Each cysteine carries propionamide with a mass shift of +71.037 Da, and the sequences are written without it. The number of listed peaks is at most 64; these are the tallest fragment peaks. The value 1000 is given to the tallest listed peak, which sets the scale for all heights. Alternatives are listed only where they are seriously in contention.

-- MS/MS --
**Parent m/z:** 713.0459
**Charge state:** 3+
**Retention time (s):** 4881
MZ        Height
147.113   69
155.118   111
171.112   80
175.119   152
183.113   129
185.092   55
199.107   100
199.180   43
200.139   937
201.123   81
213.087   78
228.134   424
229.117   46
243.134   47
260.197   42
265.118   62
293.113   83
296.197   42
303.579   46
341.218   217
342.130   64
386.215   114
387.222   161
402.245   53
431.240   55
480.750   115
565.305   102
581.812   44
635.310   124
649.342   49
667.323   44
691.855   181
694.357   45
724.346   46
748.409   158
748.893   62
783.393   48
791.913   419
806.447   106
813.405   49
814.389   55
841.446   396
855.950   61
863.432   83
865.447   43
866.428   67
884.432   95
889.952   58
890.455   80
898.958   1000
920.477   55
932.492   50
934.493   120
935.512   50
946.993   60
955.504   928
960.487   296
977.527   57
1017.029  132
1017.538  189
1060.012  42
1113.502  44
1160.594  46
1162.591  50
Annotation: -
Proposed peptide: no reliable match
Precursor neutral mass: 2136.116 Da

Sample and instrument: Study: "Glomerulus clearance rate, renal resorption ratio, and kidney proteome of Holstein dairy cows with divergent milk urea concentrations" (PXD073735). In terms of species, the sample is from Bos taurus. Experimental condition: strain: German Holstein; material: kidney cortex and medulla; medium: total mixed ration, 15% crude protein. Proteins were subjected to digestion with trypsin. Spectrometer: Q Exactive HF.